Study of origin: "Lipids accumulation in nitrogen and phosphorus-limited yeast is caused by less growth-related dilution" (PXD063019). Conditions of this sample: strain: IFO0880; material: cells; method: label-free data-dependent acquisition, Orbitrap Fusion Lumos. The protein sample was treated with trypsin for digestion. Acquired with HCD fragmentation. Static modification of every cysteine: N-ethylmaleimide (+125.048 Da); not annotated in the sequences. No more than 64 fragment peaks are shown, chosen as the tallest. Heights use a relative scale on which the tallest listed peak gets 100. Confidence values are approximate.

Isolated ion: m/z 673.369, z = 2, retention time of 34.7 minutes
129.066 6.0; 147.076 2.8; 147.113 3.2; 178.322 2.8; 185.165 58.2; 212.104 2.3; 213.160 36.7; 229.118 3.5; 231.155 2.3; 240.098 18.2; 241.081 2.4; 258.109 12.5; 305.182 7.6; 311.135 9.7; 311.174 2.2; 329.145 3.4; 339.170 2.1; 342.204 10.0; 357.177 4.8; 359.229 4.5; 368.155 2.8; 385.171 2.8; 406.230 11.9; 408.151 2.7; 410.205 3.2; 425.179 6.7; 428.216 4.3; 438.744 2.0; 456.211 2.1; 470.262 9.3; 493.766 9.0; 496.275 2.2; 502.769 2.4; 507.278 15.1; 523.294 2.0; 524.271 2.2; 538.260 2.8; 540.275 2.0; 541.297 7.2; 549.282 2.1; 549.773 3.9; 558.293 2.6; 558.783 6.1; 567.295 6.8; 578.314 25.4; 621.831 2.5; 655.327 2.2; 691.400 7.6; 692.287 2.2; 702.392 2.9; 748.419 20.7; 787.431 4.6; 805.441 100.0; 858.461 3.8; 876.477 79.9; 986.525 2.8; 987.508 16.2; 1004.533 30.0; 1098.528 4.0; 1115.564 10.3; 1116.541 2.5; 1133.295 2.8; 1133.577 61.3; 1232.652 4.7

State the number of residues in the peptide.
It has 14 residues.

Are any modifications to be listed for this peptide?
The answer is no.

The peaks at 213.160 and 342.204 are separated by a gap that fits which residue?
Delta = 129.044; match: glutamate (E) (residue mass 129.043).

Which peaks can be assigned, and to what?
147.113 y1
305.182 y3
406.230 y4
507.278 y5
578.314 y6
691.400 y7
748.419 y8
805.441 y9
876.477 y10
438.744 y10²⁺
1004.533 y11
502.769 y11²⁺
1133.577 y12
567.295 y12²⁺
1232.652 y13
213.160 b2
342.204 b3
470.262 b4
541.297 b5
787.431 y9-H2O
858.461 y10-H2O
986.525 y11-H2O
987.508 y11-NH3
493.766 y11-H2O²⁺
1115.564 y12-H2O
558.293 y12-H2O²⁺
558.783 y12-NH3²⁺
524.271 b5-NH3
185.165 a2
129.066 AG internal
229.118 VE internal
240.098 EQ-H2O internal
258.109 EQ internal
311.135 EQA-H2O internal
329.145 EQA internal
357.177 VEQ internal
428.216 VEQA internal

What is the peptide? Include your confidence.
1) LVEQAGGLATTGTK	99%

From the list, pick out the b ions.
b2, b3, b4 and b5.

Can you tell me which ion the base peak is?
The annotation at m/z 805.441 is y9, which stands for the last 9 residues (GGLATTGTK), charge 1+.